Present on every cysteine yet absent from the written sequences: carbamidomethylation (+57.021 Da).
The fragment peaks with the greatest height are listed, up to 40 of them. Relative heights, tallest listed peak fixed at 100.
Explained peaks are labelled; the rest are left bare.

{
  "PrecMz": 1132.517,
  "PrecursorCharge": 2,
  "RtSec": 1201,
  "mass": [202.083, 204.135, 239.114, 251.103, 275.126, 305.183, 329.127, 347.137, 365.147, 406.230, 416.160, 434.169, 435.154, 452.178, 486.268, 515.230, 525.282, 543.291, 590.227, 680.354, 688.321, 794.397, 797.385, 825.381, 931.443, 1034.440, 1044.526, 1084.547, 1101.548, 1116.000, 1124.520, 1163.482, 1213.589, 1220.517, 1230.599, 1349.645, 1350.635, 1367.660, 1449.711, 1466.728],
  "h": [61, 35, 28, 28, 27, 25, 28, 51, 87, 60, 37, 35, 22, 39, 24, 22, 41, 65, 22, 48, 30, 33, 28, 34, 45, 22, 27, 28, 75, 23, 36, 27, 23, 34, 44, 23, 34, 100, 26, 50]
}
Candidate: not identified
Measured neutral mass: 2263.019 Da

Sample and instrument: The proteins were cleaved with trypsin. Acquisition details: instrument Q Exactive, fragmentation HCD.